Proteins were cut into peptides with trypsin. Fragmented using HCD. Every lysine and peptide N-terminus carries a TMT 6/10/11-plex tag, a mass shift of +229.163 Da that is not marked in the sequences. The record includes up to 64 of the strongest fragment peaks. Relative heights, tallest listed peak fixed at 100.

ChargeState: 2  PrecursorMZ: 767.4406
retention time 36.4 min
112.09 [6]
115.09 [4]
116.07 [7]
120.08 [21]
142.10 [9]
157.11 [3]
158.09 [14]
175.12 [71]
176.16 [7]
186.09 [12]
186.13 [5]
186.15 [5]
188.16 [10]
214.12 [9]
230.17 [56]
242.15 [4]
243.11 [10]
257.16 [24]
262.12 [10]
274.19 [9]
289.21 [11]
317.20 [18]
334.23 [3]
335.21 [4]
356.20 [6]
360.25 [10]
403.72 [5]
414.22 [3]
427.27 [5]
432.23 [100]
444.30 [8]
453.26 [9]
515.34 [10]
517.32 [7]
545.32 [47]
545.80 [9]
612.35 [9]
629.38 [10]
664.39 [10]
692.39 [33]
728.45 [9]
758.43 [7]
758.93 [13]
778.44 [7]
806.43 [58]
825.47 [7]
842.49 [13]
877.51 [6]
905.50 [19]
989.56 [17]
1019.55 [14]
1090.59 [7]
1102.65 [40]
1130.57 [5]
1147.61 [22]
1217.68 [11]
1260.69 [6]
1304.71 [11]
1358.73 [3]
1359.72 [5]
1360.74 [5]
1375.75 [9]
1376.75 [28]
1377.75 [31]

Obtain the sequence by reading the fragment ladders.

The 2+ precursor ion, m/z 767.4406, has neutral mass 1532.867 Da.

Beginning at water plus a proton (19.018), read the y ions from the C-terminus:
y1 175.12: +156.10 = R
y2 274.19: +99.07 = V
y4 444.30: +170.11 = possibly A + V, or G + L/I
y5 515.34: +71.04 = A
y6 629.38: +114.04 = N
y7 728.45: +99.07 = V
y8 842.49: +114.04 = N
y9 989.56: +147.07 = F
y10 1102.65: +113.09 = L/I
y11 1217.68: +115.03 = D
Whole peptide (MH+) minus the last y ion: 316.19 = S with the terminal +229.16

Starting from a proton (1.007), the b series reads from the N-terminus:
b1 317.20: +316.19 = S with the terminal +229.16
b2 432.23: +115.03 = D
b3 545.32: +113.09 = L/I
b4 692.39: +147.07 = F
b5 806.43: +114.04 = N
b6 905.50: +99.07 = V
b7 1019.55: +114.05 = N
b8 1090.59: +71.04 = A
b9 1147.61: +57.02 = G
b10 1260.69: +113.08 = L/I
Taking water and the last b ion from MH+ leaves 255.17 = possibly R + V

With a calculated mass of 1532.851 Da, SDLFNVNAGIVR is the matched peptide. Telling L from I takes more than these masses.

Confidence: very strong
Labelled peaks: 175.12 [y1+ +R], 274.19 [y2+ +V], 444.30 [y4+ +GI], 515.34 [y5+ +A], 629.38 [y6+ +N], 728.45 [y7+ +V], 842.49 [y8+ +N], 989.56 [y9+ +F], 1102.65 [y10+ +L], 1217.68 [y11+ +D], 317.20 [b1+ +S], 432.23 [b2+ +D], 545.32 [b3+ +L], 692.39 [b4+ +F], 806.43 [b5+ +N], 905.50 [b6+ +V], 1019.55 [b7+ +N], 1090.59 [b8+ +A], 1147.61 [b9+ +G], 1260.69 [b10+ +I], 157.11 [y1-H2O+], 158.09 [y1-NH3+], 257.16 [y2-NH3+], 427.27 [y4-NH3+], 612.35 [y6-NH3+], 825.47 [y8-NH3+], 414.22 [b2-H2O+], 1130.57 [b9-NH3+], 289.21 [a1+], 517.32 [a3+], 664.39 [a4+], 778.44 [a5+], 877.51 [a6+], 758.43 [p-H2O++], 758.93 [p-NH3++], 186.09 [int NA], 186.13 [int NV-CO], 214.12 [int NV], 242.15 [int AGI], 243.11 [int NAG], 262.12 [int FN], 356.20 [int NAGI], 112.09 [immonium R-NH3], 120.08 [immonium F], 230.17 [tag ion]